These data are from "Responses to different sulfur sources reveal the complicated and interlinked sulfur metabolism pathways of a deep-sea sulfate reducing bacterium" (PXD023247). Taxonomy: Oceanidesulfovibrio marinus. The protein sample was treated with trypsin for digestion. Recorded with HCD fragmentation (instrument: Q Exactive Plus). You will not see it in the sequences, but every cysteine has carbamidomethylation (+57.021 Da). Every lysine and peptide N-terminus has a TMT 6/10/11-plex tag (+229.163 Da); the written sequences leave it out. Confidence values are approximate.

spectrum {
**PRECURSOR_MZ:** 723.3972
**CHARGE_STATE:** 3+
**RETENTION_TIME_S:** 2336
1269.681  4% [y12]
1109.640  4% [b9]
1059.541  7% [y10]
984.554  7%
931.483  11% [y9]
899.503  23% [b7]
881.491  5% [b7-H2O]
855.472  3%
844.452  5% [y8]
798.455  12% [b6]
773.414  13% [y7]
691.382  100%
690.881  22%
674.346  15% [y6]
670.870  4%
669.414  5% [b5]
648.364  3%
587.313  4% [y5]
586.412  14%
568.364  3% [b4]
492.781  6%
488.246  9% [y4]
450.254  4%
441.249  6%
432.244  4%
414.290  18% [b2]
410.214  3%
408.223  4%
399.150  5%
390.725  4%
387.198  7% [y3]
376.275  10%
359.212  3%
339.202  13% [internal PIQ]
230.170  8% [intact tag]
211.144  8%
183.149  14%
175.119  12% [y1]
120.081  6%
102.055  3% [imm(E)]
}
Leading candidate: ALPGTETPIQSAVSVTPDR (0.99)
Monoisotopic mass: 2167.1688 Da
Bond coverage: 14 of 18
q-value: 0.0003
Source protein: Prepilin-type N-terminal cleavage/methylation domain-containing protein (DQK91_00665, A0A6P1ZKK0)
Observed mass: 2167.170 Da
Order not fixed by the main ion series: A1-L2, P3-G4, P8-I9, P17-D18